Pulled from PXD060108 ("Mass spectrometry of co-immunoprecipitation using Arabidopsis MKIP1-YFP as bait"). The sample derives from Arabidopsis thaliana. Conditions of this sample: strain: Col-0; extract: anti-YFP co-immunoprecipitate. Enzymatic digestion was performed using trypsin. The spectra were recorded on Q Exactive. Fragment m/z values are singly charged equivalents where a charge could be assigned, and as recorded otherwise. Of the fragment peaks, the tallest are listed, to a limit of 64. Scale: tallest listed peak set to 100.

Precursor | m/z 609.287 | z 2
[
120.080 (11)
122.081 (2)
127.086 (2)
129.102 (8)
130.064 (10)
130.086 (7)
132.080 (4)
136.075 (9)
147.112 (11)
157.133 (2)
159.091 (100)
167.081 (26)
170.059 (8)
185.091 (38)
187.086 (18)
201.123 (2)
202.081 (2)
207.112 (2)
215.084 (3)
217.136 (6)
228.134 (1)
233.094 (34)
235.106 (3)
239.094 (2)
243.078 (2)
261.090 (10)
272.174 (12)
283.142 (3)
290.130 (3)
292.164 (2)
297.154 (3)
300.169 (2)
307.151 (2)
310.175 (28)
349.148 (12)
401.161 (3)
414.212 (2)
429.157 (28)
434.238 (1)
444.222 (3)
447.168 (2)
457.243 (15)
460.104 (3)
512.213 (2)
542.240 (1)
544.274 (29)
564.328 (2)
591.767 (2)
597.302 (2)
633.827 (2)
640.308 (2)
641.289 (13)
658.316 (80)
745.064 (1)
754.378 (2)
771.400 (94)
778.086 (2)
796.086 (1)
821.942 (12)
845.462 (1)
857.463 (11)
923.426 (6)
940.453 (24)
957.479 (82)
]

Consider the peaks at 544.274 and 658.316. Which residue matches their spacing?
Between the peaks lies a gap of 114.042, matching asparagine (N), for which the residue mass is 114.043.

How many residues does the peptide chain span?
The peptide is 9 residues long.

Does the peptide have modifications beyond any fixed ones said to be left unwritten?
Negative.

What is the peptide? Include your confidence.
1) EMWLNSFYK (confidence 99%)

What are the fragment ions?
* 120.08 = imm(F)
* 129.10 = y1-H2O
* 130.09 = y1-NH3
* 136.08 = imm(Y)
* 147.11 = y1
* 159.09 = imm(W)
* 202.08 = int NS
* 207.11 = int SF-CO
* 228.13 = int LN
* 233.09 = a2
* 235.11 = int SF
* 243.08 = b2-H2O
* 261.09 = b2
* 272.17 = int WL-CO
* 292.16 = y2-H2O
* 300.17 = int WL
* 310.18 = y2
* 349.15 = int NSF
* 414.21 = int WLN
* 429.16 = b3-H2O
* 447.17 = b3
* 457.24 = y3
* 512.21 = int NSFY
* 542.24 = b4-H2O
* 544.27 = y4
* 640.31 = y5-H2O
* 641.29 = y5-NH3
* 658.32 = y5
* 754.38 = y6-NH3
* 771.40 = y6
* 940.45 = y7-NH3
* 957.48 = y7

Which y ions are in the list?
y1, y2, y3, y4, y5, y6 and y7.